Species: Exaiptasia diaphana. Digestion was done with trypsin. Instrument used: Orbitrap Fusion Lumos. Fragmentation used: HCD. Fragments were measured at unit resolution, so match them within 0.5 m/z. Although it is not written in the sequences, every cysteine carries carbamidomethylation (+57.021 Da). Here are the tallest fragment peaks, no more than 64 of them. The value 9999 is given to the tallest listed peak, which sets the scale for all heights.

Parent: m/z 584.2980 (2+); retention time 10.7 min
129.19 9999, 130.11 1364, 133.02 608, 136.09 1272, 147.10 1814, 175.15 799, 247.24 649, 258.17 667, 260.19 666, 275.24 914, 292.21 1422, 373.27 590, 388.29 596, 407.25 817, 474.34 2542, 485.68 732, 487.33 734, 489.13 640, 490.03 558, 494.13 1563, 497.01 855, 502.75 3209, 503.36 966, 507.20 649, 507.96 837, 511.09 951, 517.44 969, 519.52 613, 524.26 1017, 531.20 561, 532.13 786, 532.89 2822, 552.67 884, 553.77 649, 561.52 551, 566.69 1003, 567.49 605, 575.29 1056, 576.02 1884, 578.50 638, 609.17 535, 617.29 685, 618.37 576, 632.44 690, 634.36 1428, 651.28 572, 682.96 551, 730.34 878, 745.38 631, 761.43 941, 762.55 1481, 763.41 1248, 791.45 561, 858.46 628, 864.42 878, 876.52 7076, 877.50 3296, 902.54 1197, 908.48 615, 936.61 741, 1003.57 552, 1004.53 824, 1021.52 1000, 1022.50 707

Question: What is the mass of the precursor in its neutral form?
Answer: 1166.581 Da; that is (m/z − 1.00728) times 2.

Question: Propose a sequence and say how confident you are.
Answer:
- YKDEDEKIK (prob. 99%)

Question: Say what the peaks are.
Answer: 129.19 y_1-H2O, 147.10 y_1, 260.19 y_2, 275.24 b_2-NH3, 292.21 b_2, 388.29 y_3, 407.25 b_3, 502.75 y_8++, 517.44 y_4, 575.29 prec-H2O++, 632.44 y_5, 634.36 b_5-NH3, 651.28 b_5, 761.43 y_6, 858.46 y_7-H2O, 876.52 y_7, 877.50 y_7 isotope, 908.48 b_7, 1003.57 b_8-H2O, 1004.53 y_8, 1021.52 b_8, 1022.50 b_8 isotope